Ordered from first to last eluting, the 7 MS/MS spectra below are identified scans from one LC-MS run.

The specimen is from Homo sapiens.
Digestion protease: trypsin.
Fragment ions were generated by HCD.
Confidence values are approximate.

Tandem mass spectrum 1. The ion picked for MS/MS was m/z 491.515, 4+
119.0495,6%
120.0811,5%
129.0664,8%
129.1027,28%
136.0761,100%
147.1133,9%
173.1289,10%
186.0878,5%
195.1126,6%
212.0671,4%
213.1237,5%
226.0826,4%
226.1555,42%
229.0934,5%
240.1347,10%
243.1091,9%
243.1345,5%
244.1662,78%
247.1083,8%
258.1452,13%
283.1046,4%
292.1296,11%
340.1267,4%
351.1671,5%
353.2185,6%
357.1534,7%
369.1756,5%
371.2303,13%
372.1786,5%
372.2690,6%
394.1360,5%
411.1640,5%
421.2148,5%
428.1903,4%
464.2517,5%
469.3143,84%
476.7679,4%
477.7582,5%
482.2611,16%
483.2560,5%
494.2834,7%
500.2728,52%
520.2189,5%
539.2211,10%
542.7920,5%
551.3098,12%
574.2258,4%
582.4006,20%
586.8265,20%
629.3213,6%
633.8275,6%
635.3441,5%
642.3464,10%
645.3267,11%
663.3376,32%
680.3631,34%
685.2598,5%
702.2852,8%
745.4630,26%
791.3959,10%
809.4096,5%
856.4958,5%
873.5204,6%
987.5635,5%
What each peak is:
ion	m/z
y1 +K	147.1133
y2 +P	244.1662
y4 +PK	469.3143
y5 +I	582.4006
y6 +Y	745.4630
y7 +Q	873.5204
y8 +N	987.5635
y8++	494.2834
y9++ +N	551.3098
y10++ +A	586.8265
b2 +KE	258.1452
b3 +L	371.2303
b4 +E	500.2728
b5 +Y	663.3376
b6 +Q	791.3959
y1-H2O	129.1027
y2-H2O	226.1555
y7-NH3	856.4958
y9-NH3++	542.7920
y11-NH3++	642.3464
b2-H2O	240.1347
b3-H2O	353.2185
b4-H2O	482.2611
b5-H2O	645.3267
a5	635.3441
AN internal	186.0878
NN internal	229.0934
NQ internal	243.1091
EL internal	243.1345
YQ internal	292.1296
NNQ internal	357.1534
ELE internal	372.1786
QANN internal	428.1903
NNQY internal	520.2189
imm. Y	136.0761
Best hit: KELEYQANNQYIPKPK
P(correct): 0.99
Backbone bonds with an ion: 13 of 15 | Protein's organism: Homo sapiens

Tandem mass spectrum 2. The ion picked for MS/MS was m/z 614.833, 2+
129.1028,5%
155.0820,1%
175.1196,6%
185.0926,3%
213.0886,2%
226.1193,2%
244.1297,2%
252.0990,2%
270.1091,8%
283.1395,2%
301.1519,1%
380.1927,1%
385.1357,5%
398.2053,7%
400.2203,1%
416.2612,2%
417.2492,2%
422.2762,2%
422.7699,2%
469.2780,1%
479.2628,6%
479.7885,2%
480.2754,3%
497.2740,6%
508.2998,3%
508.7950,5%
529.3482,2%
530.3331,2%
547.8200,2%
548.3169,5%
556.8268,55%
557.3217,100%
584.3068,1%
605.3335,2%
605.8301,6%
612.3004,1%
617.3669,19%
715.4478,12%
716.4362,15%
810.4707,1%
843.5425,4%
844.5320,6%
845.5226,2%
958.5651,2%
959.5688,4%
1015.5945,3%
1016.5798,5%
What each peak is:
ion	m/z
y1 +R	175.1196
y3 +LQ(+0.98)	417.2492
y4 +I	530.3331
y5 +S	617.3669
y6 +V	716.4362
y7 +K	844.5320
y7++	422.7699
y8 +D	959.5688
y9 +G	1016.5798
y9++	508.7950
y10++ +P	557.3217
b2 +DP	213.0886
b3 +G	270.1091
b4 +D	385.1357
b6 +KV	612.3004
y3-NH3	400.2203
y10-H2O++	548.3169
b3-H2O	252.0990
b8-NH3++	398.2053
a2	185.0926
a6	584.3068
parent-H2O++	605.8301
PG internal	155.0820
DK internal	244.1297
GDK internal	301.1519
PGDKV internal	497.2740
Best hit: DPGDKVSILQ(+0.98)R
P(correct): 0.99
Backbone bonds with an ion: 9 of 10 | Protein's organism: Homo sapiens

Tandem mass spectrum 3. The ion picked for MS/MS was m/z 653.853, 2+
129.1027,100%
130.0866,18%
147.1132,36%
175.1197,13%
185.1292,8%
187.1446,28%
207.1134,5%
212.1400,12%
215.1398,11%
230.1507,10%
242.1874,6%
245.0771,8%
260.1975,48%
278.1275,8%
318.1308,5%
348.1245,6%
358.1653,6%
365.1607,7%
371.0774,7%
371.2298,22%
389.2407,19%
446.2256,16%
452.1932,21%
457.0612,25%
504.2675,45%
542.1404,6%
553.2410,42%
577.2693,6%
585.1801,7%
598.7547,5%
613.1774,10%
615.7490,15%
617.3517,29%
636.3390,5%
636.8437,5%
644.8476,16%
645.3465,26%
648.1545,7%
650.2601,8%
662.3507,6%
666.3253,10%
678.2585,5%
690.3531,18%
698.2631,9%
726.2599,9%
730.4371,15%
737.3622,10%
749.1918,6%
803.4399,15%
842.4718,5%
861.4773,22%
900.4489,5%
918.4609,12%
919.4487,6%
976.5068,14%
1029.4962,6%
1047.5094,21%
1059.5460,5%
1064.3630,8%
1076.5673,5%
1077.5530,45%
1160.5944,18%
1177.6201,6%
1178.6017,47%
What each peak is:
ion	m/z
y1 +K	147.1132
y2 +I	260.1975
y3 +E	389.2407
y4 +N(+0.98)	504.2675
y5 +L	617.3517
y6 +I	730.4371
y7 +M	861.4773
y8 +D	976.5068
y9 +T	1077.5530
y10 +T	1178.6017
b2 +KT	230.1507
b4 +TD	446.2256
b5 +M	577.2693
b6 +I	690.3531
b7 +L	803.4399
b8 +N(+0.98)	918.4609
b9 +E	1047.5094
b10 +I	1160.5944
y1-H2O	129.1027
y1-NH3	130.0866
y2-H2O	242.1874
y3-H2O	371.2298
y9-H2O	1059.5460
b2-H2O	212.1400
b8-H2O	900.4489
b9-H2O	1029.4962
parent-H2O++	644.8476
N(+0.98)E internal	245.0771
TTD internal	318.1308
TDM internal	348.1245
Best hit: KTTDMILN(+0.98)EIK
P(correct): 0.99
Backbone bonds with an ion: 10 of 10 | Protein's organism: Homo sapiens

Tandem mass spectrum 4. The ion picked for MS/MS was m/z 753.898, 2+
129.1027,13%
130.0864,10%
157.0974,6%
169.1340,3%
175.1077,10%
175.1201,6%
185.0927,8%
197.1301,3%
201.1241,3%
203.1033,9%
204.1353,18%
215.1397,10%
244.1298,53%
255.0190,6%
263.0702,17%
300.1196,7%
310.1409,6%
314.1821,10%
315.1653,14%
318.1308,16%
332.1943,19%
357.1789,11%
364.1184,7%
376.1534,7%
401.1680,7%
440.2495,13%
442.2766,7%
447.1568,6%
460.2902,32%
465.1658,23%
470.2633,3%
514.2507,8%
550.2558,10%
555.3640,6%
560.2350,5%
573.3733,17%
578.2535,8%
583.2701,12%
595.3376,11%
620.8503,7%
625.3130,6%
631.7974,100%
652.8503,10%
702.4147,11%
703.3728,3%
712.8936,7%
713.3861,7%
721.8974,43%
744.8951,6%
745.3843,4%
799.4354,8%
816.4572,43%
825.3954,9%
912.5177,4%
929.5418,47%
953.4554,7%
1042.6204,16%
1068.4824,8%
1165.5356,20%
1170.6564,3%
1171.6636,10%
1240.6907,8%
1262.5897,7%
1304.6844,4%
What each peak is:
ion	m/z
y2 +GK	204.1353
y3 +Q	332.1943
y4 +K	460.2902
y5 +I	573.3733
y6 +E	702.4147
y7 +N	816.4572
y8 +L	929.5418
y9 +I	1042.6204
y10++ +M(+15.99)	595.3376
y11 +D	1304.6844
y11++	652.8503
y12++ +T	703.3728
b2 +TT	203.1033
b3 +D	318.1308
b4 +M(+15.99)	465.1658
b5 +I	578.2535
y1-H2O	129.1027
y1-NH3	130.0864
y3-H2O	314.1821
y3-NH3	315.1653
y4-H2O	442.2766
y7-NH3	799.4354
y8-NH3	912.5177
y10-H2O	1171.6636
y11-CH4SO	1240.6907
y11-CH4SO++	620.8503
b2-H2O	185.0927
b3-H2O	300.1196
b4-CH4SO	401.1680
b4-H2O	447.1568
b5-CH4SO	514.2507
b5-H2O	560.2350
a2	175.1077
a5	550.2558
parent-CH4SO++	721.8974
parent-H2O++	744.8951
parent-NH3++	745.3843
DM(+15.99) internal	263.0702
LNE internal	357.1789
TDM(+15.99) internal	364.1184
DM(+15.99)I internal	376.1534
ILNE internal	470.2633
Best hit: TTDM(+15.99)ILNEIKQGK
P(correct): 0.99
Backbone bonds with an ion: 11 of 12 | Protein's organism: Homo sapiens

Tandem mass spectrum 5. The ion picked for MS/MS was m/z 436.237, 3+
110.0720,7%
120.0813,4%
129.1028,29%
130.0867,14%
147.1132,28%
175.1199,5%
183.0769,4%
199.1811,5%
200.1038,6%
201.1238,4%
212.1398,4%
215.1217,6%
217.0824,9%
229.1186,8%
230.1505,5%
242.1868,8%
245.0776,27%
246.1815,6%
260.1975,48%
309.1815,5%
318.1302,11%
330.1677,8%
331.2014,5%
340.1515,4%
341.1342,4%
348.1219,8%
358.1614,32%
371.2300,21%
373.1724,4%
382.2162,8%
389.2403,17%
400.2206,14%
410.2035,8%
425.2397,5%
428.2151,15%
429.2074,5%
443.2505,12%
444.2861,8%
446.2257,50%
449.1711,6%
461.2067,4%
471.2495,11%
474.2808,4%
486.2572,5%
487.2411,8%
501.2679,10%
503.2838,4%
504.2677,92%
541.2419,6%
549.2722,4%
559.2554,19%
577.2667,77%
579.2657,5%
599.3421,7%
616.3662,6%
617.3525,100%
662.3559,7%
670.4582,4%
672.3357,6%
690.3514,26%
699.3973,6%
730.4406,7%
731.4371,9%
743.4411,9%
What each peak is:
ion	m/z
y1 +K	147.1132
y2 +I	260.1975
y3 +E	389.2403
y4 +N(+0.98)	504.2677
y5 +L	617.3525
y5++	309.1815
y6 +I	730.4406
b2 +KT	230.1505
b3 +T	331.2014
b4 +D	446.2257
b5 +M	577.2667
b6 +I	690.3514
y1-H2O	129.1028
y1-NH3	130.0867
y2-H2O	242.1868
y3-H2O	371.2300
y4-H2O	486.2572
y4-NH3	487.2411
y5-H2O	599.3421
b2-H2O	212.1398
b4-H2O	428.2151
b5-H2O	559.2554
b6-H2O	672.3357
a5	549.2722
a6	662.3559
LN(+0.98)-CO internal	201.1238
TD internal	217.0824
LN(+0.98) internal	229.1186
N(+0.98)E internal	245.0776
TTD internal	318.1302
LN(+0.98)E-H2O internal	340.1515
TDM internal	348.1219
LN(+0.98)E internal	358.1614
TTDM internal	449.1711
TDMI internal	461.2067
ILN(+0.98)E internal	471.2495
Best hit: KTTDMILN(+0.98)EIK
P(correct): 0.99
Backbone bonds with an ion: 9 of 10 | Protein's organism: Homo sapiens

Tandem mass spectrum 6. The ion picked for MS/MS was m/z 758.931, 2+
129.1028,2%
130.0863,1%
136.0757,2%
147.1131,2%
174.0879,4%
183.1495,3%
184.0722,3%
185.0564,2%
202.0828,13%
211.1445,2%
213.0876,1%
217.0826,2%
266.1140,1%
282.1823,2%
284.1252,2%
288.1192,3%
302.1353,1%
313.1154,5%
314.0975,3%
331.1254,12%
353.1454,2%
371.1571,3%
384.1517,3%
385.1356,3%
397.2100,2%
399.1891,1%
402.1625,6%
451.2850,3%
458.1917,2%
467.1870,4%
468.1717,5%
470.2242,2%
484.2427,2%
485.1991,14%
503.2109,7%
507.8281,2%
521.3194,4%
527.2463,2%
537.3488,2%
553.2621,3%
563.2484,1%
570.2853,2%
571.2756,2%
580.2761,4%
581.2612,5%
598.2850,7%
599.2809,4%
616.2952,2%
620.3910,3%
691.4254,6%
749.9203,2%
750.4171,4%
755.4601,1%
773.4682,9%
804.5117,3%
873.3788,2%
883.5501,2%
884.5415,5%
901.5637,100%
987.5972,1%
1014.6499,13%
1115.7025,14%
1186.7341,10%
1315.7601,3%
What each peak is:
ion	m/z
y1 +K	147.1131
y4 +RFA	521.3194
y5 +V	620.3910
y6 +A	691.4254
y7 +I	804.5117
y8 +P	901.5637
y8++	451.2850
y9 +L	1014.6499
y9++	507.8281
y10 +T	1115.7025
y11 +A	1186.7341
b2 +NS	202.0828
b3 +E	331.1254
b4 +A	402.1625
b5 +T	503.2109
b6 +L	616.2952
y1-H2O	129.1028
y1-NH3	130.0863
y8-NH3	884.5415
b2-H2O	184.0722
b2-NH3	185.0564
b3-H2O	313.1154
b3-NH3	314.0975
b4-H2O	384.1517
b4-NH3	385.1356
b5-H2O	485.1991
b6-H2O	598.2850
a2	174.0879
parent-H2O++	749.9203
parent-NH3++	750.4171
LP-CO internal	183.1495
LP internal	211.1445
SE internal	217.0826
PIA internal	282.1823
EAT-H2O internal	284.1252
SEA internal	288.1192
EAT internal	302.1353
PIAVR internal	537.3488
Best hit: NSEATLPIAVRFAK
P(correct): 0.99
Backbone bonds with an ion: 10 of 13 | Protein's organism: Homo sapiens

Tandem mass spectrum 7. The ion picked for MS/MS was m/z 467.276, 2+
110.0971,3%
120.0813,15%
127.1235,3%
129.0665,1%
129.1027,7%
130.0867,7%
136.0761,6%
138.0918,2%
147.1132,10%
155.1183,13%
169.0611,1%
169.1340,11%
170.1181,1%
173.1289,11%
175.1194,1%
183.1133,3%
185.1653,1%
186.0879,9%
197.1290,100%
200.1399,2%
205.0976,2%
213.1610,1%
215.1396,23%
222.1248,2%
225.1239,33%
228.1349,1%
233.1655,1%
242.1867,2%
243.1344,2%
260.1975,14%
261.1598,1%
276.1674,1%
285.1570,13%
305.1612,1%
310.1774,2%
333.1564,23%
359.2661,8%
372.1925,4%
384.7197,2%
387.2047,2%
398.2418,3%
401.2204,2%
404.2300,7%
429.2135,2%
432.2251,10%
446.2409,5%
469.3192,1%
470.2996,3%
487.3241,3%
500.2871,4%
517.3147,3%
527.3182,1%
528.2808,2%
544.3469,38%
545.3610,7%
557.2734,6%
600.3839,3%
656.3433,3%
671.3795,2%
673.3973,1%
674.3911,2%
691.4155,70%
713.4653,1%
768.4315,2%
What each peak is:
ion	m/z
y1 +K	147.1132
y2 +L	260.1975
y3 +V	359.2661
y4 +Q	487.3241
y5 +G	544.3469
y6 +F	691.4155
b2 +(+42.01)-SL	243.1344
y1-H2O	129.1027
y1-NH3	130.0867
y2-H2O	242.1867
y4-NH3	470.2996
y5-NH3	527.3182
y6-NH3	674.3911
b2-H2O	225.1239
b3-H2O	372.1925
b4-H2O	429.2135
b5-H2O	557.2734
b6-H2O	656.3433
a2	215.1396
VL-CO internal	185.1653
GQ internal	186.0879
QV-CO internal	200.1399
FG internal	205.0976
VL internal	213.1610
QV internal	228.1349
LF-CO internal	233.1655
LF internal	261.1598
GQV internal	285.1570
FGQ internal	333.1564
GQVL internal	398.2418
FGQV internal	432.2251
LFGQ internal	446.2409
imm. F	120.0813
Best hit: (+42.01)-SLFGQVLK
P(correct): 0.99
Backbone bonds with an ion: 6 of 7 | Protein's organism: Homo sapiens